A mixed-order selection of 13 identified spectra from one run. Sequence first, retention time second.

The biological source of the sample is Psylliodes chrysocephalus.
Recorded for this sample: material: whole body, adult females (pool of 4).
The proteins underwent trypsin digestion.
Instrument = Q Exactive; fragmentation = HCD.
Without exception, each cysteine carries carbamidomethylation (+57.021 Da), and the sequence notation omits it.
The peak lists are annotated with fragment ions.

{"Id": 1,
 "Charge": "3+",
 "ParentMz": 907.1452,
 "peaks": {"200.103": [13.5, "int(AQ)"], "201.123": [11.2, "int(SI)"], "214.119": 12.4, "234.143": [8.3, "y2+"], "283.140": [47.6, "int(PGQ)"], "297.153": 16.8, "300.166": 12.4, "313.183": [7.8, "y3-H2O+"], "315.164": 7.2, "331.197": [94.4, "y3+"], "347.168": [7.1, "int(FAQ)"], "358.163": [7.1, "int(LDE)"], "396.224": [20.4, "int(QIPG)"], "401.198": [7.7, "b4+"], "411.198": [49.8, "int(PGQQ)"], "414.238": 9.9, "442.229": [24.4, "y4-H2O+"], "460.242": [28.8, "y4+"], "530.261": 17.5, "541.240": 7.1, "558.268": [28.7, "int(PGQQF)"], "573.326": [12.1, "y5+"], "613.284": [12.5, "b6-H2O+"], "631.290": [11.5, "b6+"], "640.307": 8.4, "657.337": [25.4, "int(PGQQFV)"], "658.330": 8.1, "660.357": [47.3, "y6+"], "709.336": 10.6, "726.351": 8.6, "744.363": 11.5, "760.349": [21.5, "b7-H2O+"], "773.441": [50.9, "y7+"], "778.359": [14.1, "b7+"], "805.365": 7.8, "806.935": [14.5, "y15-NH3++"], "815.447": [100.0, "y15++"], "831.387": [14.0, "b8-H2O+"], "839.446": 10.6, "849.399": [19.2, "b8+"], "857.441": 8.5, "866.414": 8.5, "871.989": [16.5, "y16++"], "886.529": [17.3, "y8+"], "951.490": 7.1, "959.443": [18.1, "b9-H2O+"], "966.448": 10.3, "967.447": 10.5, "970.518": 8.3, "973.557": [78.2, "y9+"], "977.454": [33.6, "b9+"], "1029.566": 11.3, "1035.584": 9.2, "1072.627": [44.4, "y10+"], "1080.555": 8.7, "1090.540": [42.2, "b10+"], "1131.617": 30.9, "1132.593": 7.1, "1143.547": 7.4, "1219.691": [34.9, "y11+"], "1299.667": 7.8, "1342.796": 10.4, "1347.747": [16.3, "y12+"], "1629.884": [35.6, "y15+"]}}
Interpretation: TALDETFAQIPGQQFVSIISIEPSK (0.99)
Eluted at 84.4 min

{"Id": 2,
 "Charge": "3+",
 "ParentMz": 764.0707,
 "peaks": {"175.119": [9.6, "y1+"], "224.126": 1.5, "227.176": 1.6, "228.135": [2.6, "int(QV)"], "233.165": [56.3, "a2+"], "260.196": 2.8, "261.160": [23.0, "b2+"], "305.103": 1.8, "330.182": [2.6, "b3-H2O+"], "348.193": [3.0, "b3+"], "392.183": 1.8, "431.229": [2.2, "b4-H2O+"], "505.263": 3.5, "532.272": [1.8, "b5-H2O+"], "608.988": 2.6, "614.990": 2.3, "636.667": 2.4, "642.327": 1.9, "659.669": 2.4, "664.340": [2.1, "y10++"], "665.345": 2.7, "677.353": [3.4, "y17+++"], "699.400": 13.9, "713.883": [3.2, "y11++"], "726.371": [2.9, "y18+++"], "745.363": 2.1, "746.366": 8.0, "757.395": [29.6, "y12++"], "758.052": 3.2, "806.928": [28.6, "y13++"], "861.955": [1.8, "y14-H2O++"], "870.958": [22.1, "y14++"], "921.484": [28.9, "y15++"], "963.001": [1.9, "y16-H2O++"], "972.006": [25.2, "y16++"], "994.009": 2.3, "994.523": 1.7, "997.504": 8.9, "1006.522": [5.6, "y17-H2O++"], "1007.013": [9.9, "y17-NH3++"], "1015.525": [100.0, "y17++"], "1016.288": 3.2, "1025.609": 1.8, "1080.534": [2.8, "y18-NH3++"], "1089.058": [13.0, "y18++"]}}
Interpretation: LFSTTQVSVRPLQHTQYER (0.99)
Eluted at 31.3 min

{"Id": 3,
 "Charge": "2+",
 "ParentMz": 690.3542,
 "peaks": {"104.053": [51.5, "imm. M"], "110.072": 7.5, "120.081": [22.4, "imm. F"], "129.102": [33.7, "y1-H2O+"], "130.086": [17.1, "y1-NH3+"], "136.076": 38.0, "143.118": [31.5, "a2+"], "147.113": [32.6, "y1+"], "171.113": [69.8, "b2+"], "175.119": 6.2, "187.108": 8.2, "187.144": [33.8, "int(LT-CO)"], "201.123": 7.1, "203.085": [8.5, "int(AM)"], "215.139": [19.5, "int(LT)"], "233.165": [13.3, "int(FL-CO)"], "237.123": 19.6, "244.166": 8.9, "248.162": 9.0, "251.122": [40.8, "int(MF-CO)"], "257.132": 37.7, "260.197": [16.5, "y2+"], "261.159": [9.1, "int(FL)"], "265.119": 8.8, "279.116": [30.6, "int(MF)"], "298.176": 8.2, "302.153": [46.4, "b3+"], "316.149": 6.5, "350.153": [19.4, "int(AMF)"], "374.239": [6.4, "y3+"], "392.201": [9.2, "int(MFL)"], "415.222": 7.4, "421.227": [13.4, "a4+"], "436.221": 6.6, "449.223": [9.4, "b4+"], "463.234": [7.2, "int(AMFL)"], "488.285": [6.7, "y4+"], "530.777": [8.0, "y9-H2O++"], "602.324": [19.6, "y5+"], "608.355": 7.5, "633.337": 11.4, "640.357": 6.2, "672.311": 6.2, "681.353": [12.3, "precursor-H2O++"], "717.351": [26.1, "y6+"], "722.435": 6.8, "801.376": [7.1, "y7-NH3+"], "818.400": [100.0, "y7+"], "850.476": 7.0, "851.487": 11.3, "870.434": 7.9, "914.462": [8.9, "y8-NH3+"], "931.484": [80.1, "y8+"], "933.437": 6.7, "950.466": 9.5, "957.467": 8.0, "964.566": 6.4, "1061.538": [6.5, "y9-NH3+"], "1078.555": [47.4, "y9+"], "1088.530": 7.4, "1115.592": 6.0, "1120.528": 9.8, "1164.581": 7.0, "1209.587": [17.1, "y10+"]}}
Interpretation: VAMFLTDNNNIK (0.99)
Eluted at 41.1 min

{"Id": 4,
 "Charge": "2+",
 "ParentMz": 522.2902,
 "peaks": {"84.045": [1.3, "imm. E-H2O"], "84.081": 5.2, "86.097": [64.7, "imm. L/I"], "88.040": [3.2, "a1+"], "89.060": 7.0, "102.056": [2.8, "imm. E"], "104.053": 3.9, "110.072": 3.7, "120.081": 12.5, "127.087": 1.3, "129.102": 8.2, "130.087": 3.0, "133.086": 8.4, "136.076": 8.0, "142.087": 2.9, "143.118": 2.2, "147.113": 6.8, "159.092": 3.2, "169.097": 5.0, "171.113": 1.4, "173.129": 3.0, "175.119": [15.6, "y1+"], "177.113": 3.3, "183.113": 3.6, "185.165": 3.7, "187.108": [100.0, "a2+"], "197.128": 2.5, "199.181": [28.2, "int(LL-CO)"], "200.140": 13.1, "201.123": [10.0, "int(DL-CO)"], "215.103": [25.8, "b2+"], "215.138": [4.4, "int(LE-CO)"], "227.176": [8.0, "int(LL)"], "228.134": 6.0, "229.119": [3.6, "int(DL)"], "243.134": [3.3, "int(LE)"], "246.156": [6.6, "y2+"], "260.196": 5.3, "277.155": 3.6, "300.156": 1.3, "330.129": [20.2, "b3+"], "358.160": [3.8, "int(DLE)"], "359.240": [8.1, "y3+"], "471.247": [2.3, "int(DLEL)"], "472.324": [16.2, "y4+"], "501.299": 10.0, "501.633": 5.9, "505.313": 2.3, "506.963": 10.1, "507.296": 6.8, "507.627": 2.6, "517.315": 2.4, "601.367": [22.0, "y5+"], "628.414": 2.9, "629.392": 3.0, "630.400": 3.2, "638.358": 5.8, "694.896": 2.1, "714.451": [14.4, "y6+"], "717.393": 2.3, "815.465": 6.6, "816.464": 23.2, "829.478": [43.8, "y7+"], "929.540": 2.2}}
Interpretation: DVDLELLAR (0.99)
Eluted at 59.3 min

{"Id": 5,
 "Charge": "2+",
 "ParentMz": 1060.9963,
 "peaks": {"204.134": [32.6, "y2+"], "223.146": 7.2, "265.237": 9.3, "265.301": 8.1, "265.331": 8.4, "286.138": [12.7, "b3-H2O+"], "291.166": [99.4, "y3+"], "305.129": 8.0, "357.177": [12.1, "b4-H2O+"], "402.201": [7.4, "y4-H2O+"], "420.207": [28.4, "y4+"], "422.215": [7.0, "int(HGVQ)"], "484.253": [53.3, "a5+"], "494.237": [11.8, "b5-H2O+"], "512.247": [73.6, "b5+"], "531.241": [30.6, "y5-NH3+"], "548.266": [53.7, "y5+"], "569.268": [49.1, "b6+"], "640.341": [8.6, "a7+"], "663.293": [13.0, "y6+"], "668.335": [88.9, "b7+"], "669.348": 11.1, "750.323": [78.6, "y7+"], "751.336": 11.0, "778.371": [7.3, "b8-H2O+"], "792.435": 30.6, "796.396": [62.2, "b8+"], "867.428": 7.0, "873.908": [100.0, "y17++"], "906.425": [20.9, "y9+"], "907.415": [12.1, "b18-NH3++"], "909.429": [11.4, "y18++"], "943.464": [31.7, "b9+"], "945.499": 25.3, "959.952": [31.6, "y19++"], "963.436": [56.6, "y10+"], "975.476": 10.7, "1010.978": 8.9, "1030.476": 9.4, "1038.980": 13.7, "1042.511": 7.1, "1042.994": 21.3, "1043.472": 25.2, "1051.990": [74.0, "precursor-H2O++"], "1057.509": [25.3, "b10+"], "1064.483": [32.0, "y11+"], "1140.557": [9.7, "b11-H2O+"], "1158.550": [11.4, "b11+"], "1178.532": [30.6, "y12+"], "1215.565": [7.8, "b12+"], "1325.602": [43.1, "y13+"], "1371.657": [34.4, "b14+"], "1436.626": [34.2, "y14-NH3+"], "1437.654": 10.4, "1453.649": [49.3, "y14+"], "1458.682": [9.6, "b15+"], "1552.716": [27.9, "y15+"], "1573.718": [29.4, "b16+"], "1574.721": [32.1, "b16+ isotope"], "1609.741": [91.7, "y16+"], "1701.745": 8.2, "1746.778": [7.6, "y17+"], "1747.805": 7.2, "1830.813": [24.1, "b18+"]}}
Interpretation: TTTAHGVQFNTGGVSDQESGK (0.99)
Eluted at 21.0 min

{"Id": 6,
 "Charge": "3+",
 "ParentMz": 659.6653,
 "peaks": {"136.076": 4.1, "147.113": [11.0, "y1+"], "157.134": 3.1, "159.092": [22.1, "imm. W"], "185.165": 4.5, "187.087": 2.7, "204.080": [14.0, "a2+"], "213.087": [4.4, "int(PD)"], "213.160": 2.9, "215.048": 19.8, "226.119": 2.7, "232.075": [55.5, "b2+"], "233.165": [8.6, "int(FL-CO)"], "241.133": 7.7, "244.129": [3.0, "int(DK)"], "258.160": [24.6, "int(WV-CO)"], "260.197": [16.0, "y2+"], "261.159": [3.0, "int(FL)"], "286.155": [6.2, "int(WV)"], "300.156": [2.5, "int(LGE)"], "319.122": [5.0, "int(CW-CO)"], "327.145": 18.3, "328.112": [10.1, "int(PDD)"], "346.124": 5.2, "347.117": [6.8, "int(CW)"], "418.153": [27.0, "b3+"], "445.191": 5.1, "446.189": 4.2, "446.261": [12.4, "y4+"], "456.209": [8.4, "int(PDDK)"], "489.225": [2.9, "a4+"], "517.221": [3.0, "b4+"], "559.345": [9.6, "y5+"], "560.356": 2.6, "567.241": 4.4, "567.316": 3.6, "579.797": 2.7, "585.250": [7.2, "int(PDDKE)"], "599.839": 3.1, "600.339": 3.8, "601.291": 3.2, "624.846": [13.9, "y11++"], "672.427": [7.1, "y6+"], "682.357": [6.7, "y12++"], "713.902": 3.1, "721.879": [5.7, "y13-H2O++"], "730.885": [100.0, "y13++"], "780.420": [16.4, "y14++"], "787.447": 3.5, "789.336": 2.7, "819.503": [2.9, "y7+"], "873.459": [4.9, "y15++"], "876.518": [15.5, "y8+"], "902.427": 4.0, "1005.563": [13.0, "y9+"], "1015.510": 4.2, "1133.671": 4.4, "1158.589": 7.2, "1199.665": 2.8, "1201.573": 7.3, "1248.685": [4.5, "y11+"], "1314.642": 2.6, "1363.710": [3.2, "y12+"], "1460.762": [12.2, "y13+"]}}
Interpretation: ACWVPDDKEGFLLGEIK (0.99)
Eluted at 61.2 min

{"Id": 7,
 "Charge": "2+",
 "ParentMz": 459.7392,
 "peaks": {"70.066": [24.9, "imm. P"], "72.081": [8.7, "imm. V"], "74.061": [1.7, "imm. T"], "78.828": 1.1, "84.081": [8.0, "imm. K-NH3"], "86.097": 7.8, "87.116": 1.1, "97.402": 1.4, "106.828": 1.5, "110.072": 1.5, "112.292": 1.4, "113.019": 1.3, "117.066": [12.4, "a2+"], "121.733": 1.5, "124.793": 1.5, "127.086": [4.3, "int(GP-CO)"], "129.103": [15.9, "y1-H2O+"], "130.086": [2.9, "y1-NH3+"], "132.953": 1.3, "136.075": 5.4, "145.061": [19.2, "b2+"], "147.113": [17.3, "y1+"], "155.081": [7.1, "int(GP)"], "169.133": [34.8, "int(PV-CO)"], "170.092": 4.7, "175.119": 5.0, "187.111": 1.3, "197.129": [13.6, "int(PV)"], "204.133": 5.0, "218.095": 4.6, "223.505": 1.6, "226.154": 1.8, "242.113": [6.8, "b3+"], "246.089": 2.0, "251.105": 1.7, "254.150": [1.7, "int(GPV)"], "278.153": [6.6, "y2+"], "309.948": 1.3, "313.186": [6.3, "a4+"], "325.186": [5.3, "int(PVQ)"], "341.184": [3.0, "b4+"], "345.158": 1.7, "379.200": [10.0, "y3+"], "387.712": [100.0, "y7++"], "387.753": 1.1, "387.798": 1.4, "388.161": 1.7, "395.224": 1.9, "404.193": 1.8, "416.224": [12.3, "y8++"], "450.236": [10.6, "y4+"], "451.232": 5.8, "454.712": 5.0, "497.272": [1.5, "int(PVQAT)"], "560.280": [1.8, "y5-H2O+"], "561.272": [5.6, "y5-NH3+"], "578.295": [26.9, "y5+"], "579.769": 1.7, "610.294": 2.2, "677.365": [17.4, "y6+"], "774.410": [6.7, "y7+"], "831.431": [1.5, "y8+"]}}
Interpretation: SGPVQATMK (0.99)
Eluted at 16.0 min

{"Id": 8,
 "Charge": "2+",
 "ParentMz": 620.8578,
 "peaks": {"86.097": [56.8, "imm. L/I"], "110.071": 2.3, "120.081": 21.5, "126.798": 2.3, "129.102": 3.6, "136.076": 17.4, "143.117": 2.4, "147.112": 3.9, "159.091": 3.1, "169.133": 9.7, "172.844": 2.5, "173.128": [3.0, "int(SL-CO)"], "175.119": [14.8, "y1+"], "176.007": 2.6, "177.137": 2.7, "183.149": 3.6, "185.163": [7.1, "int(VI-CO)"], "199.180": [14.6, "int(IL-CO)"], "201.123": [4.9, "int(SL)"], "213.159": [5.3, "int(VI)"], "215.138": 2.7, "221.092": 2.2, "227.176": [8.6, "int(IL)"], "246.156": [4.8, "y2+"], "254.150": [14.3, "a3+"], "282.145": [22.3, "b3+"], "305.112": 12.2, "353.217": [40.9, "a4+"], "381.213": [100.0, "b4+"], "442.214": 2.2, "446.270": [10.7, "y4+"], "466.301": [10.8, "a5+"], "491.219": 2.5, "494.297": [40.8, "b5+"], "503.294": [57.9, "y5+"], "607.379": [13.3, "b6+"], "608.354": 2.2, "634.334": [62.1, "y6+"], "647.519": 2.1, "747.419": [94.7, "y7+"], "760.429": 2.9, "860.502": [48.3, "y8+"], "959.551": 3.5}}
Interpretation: [Gln->pyro-Glu]-QAVVILMGSLAR (0.99)
Eluted at 87.0 min

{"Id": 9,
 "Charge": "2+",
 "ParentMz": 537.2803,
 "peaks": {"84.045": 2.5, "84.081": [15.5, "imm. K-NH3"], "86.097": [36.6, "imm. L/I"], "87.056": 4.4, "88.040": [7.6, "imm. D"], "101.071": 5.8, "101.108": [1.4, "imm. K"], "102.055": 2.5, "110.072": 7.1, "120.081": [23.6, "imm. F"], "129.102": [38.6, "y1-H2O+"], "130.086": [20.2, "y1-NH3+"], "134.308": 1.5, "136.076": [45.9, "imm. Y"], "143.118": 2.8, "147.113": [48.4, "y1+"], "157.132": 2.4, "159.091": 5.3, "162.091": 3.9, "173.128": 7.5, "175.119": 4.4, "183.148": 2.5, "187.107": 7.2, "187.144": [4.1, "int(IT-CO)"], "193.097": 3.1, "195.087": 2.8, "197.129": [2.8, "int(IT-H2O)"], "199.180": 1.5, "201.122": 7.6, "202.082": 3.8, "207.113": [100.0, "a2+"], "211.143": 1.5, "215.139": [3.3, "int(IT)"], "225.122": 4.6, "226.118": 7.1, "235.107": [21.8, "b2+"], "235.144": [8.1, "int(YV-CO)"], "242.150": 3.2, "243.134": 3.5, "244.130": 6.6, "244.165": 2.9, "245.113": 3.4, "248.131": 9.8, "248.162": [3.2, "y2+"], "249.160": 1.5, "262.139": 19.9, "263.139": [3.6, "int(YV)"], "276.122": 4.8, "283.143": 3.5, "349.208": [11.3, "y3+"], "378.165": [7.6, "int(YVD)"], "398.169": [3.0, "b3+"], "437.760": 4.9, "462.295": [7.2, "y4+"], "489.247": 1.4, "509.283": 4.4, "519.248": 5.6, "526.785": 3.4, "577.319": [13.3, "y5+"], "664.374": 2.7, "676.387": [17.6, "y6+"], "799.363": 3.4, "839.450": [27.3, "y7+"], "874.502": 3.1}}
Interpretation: SFYVDITTK (0.99)
Eluted at 39.6 min

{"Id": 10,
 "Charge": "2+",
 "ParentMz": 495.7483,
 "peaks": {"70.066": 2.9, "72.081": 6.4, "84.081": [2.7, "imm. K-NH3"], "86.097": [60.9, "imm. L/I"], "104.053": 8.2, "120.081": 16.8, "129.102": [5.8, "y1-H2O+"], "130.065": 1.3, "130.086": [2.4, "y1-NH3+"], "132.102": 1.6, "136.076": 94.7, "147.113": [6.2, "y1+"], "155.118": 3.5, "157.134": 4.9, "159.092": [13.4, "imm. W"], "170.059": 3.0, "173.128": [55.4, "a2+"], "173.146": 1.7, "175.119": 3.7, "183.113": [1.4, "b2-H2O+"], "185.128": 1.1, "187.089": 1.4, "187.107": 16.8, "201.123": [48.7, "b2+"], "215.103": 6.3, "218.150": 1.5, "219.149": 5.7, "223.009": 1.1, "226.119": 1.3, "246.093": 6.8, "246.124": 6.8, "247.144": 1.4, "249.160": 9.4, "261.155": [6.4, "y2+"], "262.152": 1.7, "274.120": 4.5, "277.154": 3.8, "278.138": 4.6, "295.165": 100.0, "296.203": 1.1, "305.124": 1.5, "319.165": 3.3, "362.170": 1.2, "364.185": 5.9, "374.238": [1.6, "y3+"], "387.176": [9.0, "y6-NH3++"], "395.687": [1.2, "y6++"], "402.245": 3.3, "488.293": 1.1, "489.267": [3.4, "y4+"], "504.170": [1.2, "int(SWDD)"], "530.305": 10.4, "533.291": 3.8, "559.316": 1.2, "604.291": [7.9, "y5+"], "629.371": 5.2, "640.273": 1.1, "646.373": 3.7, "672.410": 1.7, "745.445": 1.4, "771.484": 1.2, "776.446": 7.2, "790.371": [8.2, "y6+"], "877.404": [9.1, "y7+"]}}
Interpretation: LSWDDINK (0.99)
Eluted at 37.4 min

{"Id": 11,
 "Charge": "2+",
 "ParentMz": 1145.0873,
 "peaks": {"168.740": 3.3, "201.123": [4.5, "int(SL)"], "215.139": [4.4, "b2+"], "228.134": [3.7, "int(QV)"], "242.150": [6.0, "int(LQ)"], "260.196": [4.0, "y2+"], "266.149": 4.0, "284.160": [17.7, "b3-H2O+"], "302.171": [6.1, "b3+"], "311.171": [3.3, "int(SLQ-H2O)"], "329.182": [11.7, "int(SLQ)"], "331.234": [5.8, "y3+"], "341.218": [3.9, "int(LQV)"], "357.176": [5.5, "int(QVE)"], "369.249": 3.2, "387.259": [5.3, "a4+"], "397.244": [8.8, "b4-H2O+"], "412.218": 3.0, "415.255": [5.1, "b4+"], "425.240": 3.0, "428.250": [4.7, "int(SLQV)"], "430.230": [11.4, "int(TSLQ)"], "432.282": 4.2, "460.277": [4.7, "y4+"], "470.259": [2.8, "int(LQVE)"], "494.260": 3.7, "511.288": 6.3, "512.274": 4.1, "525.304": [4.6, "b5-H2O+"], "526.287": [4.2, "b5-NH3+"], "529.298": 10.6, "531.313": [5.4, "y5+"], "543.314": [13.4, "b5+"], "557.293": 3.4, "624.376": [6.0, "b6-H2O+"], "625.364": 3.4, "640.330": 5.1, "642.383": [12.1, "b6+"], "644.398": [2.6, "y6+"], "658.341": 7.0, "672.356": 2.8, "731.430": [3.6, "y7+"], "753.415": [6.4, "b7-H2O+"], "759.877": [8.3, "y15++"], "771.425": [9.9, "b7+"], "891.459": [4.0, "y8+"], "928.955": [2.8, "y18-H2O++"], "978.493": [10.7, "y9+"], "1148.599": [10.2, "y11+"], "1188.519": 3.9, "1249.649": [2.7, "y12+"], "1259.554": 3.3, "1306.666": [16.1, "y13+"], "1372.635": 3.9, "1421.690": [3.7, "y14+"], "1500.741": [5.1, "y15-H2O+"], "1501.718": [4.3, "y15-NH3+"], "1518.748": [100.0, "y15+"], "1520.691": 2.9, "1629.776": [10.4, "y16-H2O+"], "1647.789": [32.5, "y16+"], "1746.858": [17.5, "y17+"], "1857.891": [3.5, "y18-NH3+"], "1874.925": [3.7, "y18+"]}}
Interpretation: ITSLQVEPDGTGLSCSLAEAIK (0.99)
Eluted at 66.3 min

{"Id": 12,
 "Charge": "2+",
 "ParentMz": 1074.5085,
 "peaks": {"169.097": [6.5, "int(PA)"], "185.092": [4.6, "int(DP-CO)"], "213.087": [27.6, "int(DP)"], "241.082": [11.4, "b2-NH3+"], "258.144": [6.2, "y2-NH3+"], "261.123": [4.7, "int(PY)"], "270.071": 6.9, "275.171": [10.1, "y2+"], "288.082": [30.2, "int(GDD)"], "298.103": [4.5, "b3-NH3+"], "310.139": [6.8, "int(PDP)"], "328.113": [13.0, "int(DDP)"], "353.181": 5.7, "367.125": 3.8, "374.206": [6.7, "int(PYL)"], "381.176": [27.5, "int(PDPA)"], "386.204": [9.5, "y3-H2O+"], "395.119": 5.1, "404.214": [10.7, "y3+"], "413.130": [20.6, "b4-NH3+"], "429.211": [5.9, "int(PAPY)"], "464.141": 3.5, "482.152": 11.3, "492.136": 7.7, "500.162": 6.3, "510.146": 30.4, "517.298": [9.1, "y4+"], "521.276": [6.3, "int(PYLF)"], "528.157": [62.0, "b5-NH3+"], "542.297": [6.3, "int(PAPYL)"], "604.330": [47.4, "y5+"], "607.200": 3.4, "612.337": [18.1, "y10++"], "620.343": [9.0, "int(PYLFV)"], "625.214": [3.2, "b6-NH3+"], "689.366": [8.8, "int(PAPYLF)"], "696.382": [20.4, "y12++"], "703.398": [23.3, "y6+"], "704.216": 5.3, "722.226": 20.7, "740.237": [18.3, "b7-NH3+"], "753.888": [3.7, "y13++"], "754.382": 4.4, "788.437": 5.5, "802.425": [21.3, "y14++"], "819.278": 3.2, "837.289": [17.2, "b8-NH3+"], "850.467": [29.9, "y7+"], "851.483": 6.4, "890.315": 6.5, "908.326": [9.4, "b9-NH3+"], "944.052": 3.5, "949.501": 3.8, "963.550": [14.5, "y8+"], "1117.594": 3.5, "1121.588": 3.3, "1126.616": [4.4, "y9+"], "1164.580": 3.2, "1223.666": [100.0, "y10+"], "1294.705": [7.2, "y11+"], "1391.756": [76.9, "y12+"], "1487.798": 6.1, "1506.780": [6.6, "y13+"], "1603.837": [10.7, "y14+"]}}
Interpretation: QEGDDPDPAPYLFVSLEQK (0.99)
Eluted at 85.8 min

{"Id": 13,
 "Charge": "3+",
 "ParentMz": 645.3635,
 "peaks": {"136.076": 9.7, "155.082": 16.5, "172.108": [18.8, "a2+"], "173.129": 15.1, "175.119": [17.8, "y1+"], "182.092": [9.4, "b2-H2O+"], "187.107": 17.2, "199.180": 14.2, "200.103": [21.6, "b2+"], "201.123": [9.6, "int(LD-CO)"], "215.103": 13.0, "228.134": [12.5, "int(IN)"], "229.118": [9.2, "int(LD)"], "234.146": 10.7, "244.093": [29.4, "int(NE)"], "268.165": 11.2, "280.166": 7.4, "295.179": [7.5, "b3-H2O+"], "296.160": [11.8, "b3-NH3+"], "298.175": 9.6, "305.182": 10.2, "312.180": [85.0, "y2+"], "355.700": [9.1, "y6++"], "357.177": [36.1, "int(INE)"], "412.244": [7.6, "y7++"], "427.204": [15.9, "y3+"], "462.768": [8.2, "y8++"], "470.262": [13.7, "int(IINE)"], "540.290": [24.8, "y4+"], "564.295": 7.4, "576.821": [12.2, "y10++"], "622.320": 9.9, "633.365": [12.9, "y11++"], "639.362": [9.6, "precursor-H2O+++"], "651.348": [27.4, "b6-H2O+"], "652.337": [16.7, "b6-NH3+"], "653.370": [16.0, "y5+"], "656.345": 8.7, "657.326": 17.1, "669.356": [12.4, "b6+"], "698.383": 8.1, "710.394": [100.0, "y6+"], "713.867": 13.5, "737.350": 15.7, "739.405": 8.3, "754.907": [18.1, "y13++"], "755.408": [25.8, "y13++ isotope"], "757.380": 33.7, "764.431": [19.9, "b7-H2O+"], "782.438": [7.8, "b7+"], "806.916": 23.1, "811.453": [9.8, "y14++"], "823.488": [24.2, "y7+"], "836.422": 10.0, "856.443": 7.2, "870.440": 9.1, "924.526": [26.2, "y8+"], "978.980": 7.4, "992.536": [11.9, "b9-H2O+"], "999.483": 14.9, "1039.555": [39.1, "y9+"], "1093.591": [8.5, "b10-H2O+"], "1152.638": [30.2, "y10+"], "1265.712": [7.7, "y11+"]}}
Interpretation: QAIINEILDTLGLLDHR (0.99)
Apparently also in the isolation window: VDPSIIGGMVVSIADKYVDMSVASK (4+, m/z 646.09): 215.103: b2+, 234.146: y2+, 305.182: y3+, 622.320: y6+, 737.350: y7+, 836.422: y8+, 870.440: b9+, 999.483: y9+
Eluted at 86.9 min